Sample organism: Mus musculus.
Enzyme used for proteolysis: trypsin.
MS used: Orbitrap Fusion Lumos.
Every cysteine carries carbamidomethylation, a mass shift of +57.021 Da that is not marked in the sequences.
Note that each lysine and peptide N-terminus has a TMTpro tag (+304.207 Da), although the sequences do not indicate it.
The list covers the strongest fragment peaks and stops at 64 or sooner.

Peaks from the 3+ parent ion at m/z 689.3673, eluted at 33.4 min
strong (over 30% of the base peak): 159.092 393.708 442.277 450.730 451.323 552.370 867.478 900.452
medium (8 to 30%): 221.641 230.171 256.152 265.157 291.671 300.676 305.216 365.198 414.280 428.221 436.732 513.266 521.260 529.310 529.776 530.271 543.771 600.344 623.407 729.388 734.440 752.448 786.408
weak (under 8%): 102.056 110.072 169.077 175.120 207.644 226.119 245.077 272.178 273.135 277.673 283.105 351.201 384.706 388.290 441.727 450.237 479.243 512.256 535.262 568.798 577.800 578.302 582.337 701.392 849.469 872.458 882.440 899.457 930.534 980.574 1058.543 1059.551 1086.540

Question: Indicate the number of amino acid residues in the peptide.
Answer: A total of 13 residues.

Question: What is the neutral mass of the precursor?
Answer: Result 2065.080 Da; calc: (m/z − 1.00728) × 3.

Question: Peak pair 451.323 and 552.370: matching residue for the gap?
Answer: The peaks are 101.047 apart, matching threonine (T) with residue mass 101.048.

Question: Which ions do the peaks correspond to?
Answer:
| m/z | ion |
|---|---|
| 451.323 | y1 |
| 552.370 | y2 |
| 623.407 | y3 |
| 752.448 | y4 |
| 867.478 | y5 |
| 513.266 | y11^3 |
| 442.277 | b1 |
| 221.641 | b1^2 |
| 529.310 | b2 |
| 265.157 | b2^2 |
| 600.344 | b3 |
| 300.676 | b3^2 |
| 729.388 | b4 |
| 365.198 | b4^2 |
| 786.408 | b5 |
| 393.708 | b5^2 |
| 900.452 | b6 |
| 450.730 | b6^2 |
| 1086.540 | b7 |
| 543.771 | b7^2 |
| 734.440 | y4-H2O |
| 849.469 | y5-H2O |
| 256.152 | b2-H2O^2 |
| 582.337 | b3-H2O |
| 291.671 | b3-H2O^2 |
| 384.706 | b5-H2O^2 |
| 882.440 | b6-H2O |
| 441.727 | b6-H2O^2 |
| 535.262 | b7-NH3^2 |
| 414.280 | a1 |
| 701.392 | a4 |
| 872.458 | a6 |
| 1058.543 | a7 |
| 245.077 | DE internal |
| 102.056 | immonium E |
| 110.072 | immonium H |
| 159.092 | immonium W |
| 305.216 | cleaved tag |
| 1059.551 | a7 M+1 |

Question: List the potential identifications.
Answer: HSAEGNWIDEATK
Chance of being right: 0.99